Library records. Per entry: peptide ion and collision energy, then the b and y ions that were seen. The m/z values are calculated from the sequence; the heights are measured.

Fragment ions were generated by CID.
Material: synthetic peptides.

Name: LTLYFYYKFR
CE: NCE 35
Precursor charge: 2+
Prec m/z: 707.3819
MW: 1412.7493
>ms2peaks
215.139  300 (b2)
322.187  1500 (y2)
328.223  200 (b3)
388.708  200 (y5^2+)
450.282  1500 (y3)
462.242  1300 (y6^2+)
491.286  600 (b4)
543.774  3701 (y7^2+)
546.792  100 (b8^2+)
600.316  9701 (y8^2+)
613.346  3401 (y4)
620.326  800 (b9^2+)
638.355  600 (b5)
650.840  5400 (y9^2+)
776.409  7299 (y5)
801.418  300 (b6)
923.477  9999 (y6)
964.482  300 (b7)
1086.541  5898 (y7)
1092.576  200 (b8)
1199.625  2099 (y8)
1239.645  400 (b9)
1300.672  200 (y9)
//

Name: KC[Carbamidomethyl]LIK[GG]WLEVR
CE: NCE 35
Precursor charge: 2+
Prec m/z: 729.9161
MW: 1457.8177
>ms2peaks
274.187  6201 (y2)
289.133  700 (b2)
402.217  700 (b3)
403.230  3501 (y3)
472.263  300 (b6^2+)
472.769  200 (y6^2+)
515.301  1100 (b4)
516.314  3300 (y4)
529.311  800 (y7^2+)
585.853  500 (y8^2+)
593.326  400 (b8^2+)
642.860  700 (b9^2+)
665.869  9999 (y9^2+)
702.393  7997 (y5)
757.439  2199 (b5)
943.518  1300 (b6)
944.531  8398 (y6)
1056.602  1999 (b7)
1057.615  5800 (y7)
1170.699  4199 (y8)
1185.645  3999 (b8)
1284.713  1200 (b9)
1330.730  3000 (y9)
//

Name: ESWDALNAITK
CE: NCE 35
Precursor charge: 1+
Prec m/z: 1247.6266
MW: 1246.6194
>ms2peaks
361.245  185 (y3)
432.282  1666 (y4)
518.188  370 (b4)
546.325  4628 (y5)
589.225  741 (b5)
659.409  2593 (y6)
702.309  1111 (b6)
730.446  9999 (y7)
816.352  1482 (b7)
845.473  1666 (y8)
887.389  6850 (b8)
1000.473  3147 (b9)
1031.552  2037 (y9)
1101.521  1296 (b10)
1118.584  2778 (y10)
//

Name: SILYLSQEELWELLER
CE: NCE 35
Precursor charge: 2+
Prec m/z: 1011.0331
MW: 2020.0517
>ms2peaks
417.246  2700 (y3)
530.330  4499 (y4)
590.355  3501 (b5)
659.372  6000 (y5)
677.387  400 (b6)
772.901  300 (y12^2+)
805.445  300 (b7)
845.452  9999 (y6)
854.433  4699 (y13^2+)
910.975  1000 (y14^2+)
934.488  1500 (b8)
958.536  1999 (y7)
1063.531  1400 (b9)
1087.578  2199 (y8)
1176.615  3000 (b10)
1216.621  5497 (y9)
1344.679  3300 (y10)
1362.694  3899 (b11)
1431.711  6498 (y11)
1491.737  1999 (b12)
1544.796  2500 (y12)
1604.821  1999 (b13)
1717.905  1200 (b14)
1846.947  800 (b15)
//

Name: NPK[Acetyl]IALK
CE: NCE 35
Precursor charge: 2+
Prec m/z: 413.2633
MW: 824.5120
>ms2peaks
147.113  900 (y1)
212.103  300 (b2)
260.197  1300 (y2)
307.715  500 (y5^2+)
331.234  1200 (y3)
356.242  9999 (y6^2+)
382.208  800 (b3)
444.318  1899 (y4)
495.293  500 (b4)
566.330  1100 (b5)
614.424  1500 (y5)
679.414  1600 (b6)
711.476  400 (y6)
//

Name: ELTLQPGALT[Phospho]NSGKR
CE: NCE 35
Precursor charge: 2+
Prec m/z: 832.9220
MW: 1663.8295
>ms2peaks
344.182  600 (b3)
360.235  200 (y3)
428.208  100 (y7^2+)
447.267  400 (y4)
457.266  500 (b4)
492.237  900 (y9^2+)
540.763  1400 (y10^2+)
561.310  1300 (y5)
585.324  1200 (b5)
604.793  1300 (y11^2+)
661.335  1000 (y12^2+)
682.377  500 (b6)
711.859  1700 (y13^2+)
739.398  2199 (b7)
742.324  1000 (y6)
745.866  200 (b14^2+)
768.401  900 (y14^2+)
810.436  1600 (b8)
855.408  700 (y7)
923.520  600 (b9)
926.445  500 (y8)
983.467  2099 (y9)
1080.520  9999 (y10)
1208.578  100 (y11)
1218.577  100 (b11)
1321.662  200 (y12)
1422.710  100 (y13)
1490.725  300 (b14)
//

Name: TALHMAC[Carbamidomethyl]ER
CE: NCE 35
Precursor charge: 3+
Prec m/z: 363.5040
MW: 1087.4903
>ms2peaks
173.092  900 (b2)
304.162  200 (y2)
313.160  100 (b6^2+)
333.639  300 (y5^2+)
402.168  400 (y6^2+)
423.235  200 (b4)
458.710  9999 (y7^2+)
464.192  300 (y3)
494.229  3300 (y8^2+)
535.229  300 (y4)
666.270  400 (y5)
//

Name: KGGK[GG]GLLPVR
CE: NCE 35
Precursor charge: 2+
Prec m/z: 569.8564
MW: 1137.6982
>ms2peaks
175.119  1300 (y1)
186.124  300 (b2)
243.145  400 (b3)
274.187  200 (y2)
328.198  100 (b6^2+)
371.240  9999 (y3)
384.740  100 (b7^2+)
433.266  300 (b8^2+)
448.787  1600 (y7^2+)
477.298  500 (y8^2+)
482.801  400 (b9^2+)
484.324  4099 (y4)
485.283  2099 (b4)
505.809  2199 (y9^2+)
542.305  1100 (b5)
597.408  1200 (y5)
654.430  7001 (y6)
655.389  3401 (b6)
768.473  5200 (b7)
865.525  100 (b8)
896.568  800 (y7)
953.589  2099 (y8)
964.594  2600 (b9)
1010.611  9398 (y9)
//

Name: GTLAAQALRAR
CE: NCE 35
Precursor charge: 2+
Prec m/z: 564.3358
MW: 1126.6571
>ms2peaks
159.076  139 (b2)
175.119  3332 (y1)
246.156  3610 (y2)
272.160  2500 (b3)
293.693  417 (y5^2+)
343.198  2361 (b4)
357.722  1111 (y6^2+)
393.241  2221 (y7^2+)
402.257  1250 (y3)
414.235  1944 (b5)
428.759  4582 (y8^2+)
477.280  1111 (b10^2+)
485.301  4443 (y9^2+)
515.341  2084 (y4)
535.825  833 (y10^2+)
542.293  9999 (b6)
586.378  2917 (y5)
613.330  972 (b7)
714.437  2917 (y6)
726.414  972 (b8)
785.474  2917 (y7)
856.511  1666 (y8)
882.516  4721 (b9)
953.553  6386 (b10)
969.595  139 (y9)
//

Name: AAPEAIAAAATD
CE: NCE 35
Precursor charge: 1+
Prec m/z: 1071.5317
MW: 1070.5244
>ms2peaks
440.214  300 (b5)
519.241  200 (y6)
553.298  800 (b6)
624.335  1899 (b7)
695.372  4699 (b8)
703.362  200 (y8)
766.409  8300 (b9)
832.405  200 (y9)
837.446  9999 (b10)
929.457  1899 (y10)
938.494  7201 (b11)
//

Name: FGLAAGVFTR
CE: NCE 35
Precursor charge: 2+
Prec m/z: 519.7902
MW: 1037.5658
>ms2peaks
175.119  600 (y1)
205.097  1200 (b2)
276.167  1000 (y2)
290.166  200 (y5^2+)
318.181  2600 (b3)
361.203  1899 (y7^2+)
389.218  2900 (b4)
417.745  1800 (y8^2+)
423.235  3601 (y3)
446.256  400 (y9^2+)
460.255  5097 (b5)
579.325  9999 (y5)
616.345  1800 (b7)
650.362  7997 (y6)
721.399  5297 (y7)
763.414  500 (b8)
834.483  700 (y8)
864.461  300 (b9)
891.505  400 (y9)
//

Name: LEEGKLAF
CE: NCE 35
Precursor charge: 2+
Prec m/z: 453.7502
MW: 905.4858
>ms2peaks
166.086  1100 (y1)
237.123  300 (y2)
243.134  5000 (b2)
350.207  200 (y3)
371.211  200 (b7^2+)
372.177  900 (b3)
397.208  200 (y7^2+)
535.324  1800 (y5)
557.293  200 (b5)
664.366  9999 (y6)
670.377  400 (b6)
741.414  1899 (b7)
793.409  700 (y7)
//

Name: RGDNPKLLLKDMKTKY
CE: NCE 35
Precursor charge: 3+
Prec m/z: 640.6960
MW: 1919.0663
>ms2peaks
182.081  100 (y1)
310.176  200 (y2)
329.157  200 (b3)
391.219  100 (b7^2+)
411.224  100 (y3)
443.200  300 (b4)
447.761  200 (b8^2+)
504.303  300 (b9^2+)
540.253  500 (b5)
568.351  800 (b10^2+)
570.328  100 (y9^2+)
625.864  300 (b11^2+)
626.870  100 (y10^2+)
668.347  300 (b6)
670.359  600 (y5)
691.385  100 (b12^2+)
739.444  200 (y12^2+)
755.432  900 (b13^2+)
781.432  200 (b7)
785.386  300 (y6)
796.466  100 (y13^2+)
805.956  300 (b14^2+)
870.003  9999 (b15^2+)
894.516  200 (b8)
913.481  200 (y7)
1007.600  100 (b9)
1026.565  200 (y8)
//

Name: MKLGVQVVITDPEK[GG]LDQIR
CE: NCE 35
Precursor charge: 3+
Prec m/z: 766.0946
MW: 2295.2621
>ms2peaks
260.143  500 (b2)
288.203  400 (y2)
329.191  100 (b6^2+)
373.227  600 (b3)
416.262  900 (y3)
428.260  300 (b8^2+)
430.248  200 (b4)
443.759  400 (y6^2+)
484.802  300 (b9^2+)
508.280  300 (y7^2+)
529.317  800 (b5)
531.289  1300 (y4)
535.326  100 (b10^2+)
556.807  9999 (y8^2+)
592.839  500 (b11^2+)
614.320  800 (y9^2+)
641.365  300 (b12^2+)
644.373  2099 (y5)
657.375  500 (b6)
664.844  1000 (y10^2+)
705.887  300 (b13^2+)
721.386  1700 (y11^2+)
756.444  2900 (b7)
770.920  400 (y12^2+)
820.454  700 (y13^2+)
826.956  700 (b14^2+)
855.512  1300 (b8)
883.498  600 (b15^2+)
884.484  1100 (y14^2+)
886.510  800 (y6)
934.018  500 (y15^2+)
941.011  900 (b16^2+)
962.529  1999 (y16^2+)
968.596  700 (b9)
1005.040  400 (b17^2+)
1015.553  500 (y7)
1019.071  3000 (y17^2+)
1061.583  1000 (b18^2+)
1069.644  700 (b10)
1083.118  300 (y18^2+)
1112.606  1700 (y8)
1184.671  3401 (b11)
1227.633  400 (y9)
1328.680  700 (y10)
1410.766  100 (b13)
1441.765  300 (y11)
1540.833  200 (y12)
//